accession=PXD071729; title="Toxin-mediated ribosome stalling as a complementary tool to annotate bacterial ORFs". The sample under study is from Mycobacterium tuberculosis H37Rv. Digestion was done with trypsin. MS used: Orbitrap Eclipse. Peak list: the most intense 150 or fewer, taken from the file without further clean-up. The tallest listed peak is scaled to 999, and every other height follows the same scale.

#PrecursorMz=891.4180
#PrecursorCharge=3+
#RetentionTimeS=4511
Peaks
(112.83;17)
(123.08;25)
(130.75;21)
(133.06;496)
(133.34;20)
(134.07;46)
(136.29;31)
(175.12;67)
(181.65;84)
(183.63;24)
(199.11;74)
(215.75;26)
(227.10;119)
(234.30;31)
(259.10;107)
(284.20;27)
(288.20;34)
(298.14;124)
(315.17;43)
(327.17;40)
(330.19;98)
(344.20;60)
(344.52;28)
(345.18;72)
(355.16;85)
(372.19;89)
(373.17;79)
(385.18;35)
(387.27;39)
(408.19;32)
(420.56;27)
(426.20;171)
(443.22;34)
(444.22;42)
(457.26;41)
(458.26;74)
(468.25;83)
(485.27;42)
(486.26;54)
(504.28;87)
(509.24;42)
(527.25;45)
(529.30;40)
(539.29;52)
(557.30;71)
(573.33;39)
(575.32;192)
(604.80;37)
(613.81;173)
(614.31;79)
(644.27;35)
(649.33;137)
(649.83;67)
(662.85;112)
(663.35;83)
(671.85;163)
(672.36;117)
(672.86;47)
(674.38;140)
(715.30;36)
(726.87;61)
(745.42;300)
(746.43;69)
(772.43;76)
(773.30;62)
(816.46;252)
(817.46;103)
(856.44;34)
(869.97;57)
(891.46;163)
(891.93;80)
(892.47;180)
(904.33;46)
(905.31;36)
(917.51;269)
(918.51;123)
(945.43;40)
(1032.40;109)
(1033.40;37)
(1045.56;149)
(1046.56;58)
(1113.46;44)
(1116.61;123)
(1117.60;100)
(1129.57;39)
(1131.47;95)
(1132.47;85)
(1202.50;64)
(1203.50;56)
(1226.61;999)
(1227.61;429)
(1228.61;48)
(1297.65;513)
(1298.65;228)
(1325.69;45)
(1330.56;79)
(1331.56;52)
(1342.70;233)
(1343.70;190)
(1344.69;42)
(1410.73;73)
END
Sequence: ADDSPTGEMQVAQPEAQTAAVATVER, 0.99
Modified residues: none
Formula: C109H178N32O44S
Monoisotopic mass: 2671.2395 Da
Bonds covered: 15 of 25
Protein: Probable conserved transmembrane protein (Rv2536, P95017)
Location: 168-193
Taxon: Mycobacterium tuberculosis
Assigned peaks: y1 175.12 | y4 504.28 | y5 575.32 | y6 674.38 | y7 745.42 | y8 816.46 | y9 917.51 | y10 1045.56 | y11 1116.61 | y13 1342.70 | y13²⁺ 671.85 | b8 773.30 | b9 904.33 | b10 1032.40 | b11 1131.47 | b12 1202.50 | b13 1330.56 | y4-H2O 486.26 | y5-H2O 557.30 | y13-NH3 1325.69 | y13-H2O²⁺ 662.85 | y14-H2O²⁺ 726.87 | b11-H2O 1113.46 | PEA internal 298.14 | QPE internal 355.16 | AQTA internal 372.19 | PTGE internal 385.18 | AQPE internal 426.20 | PEAQT internal 527.25 | PTGEMQ internal 644.27 | y13-H2O²⁺+i 663.35 | y13²⁺+i 672.36 | y13²⁺+2i 672.86 | y7+i 746.43 | y8+i 817.46 | y9+i 918.51 | b10+i 1033.40 | y10+i 1046.56 | y11+i 1117.60 | b11+i 1132.47 | b12+i 1203.50 | b13+i 1331.56 | y13+i 1343.70 | y13+2i 1344.69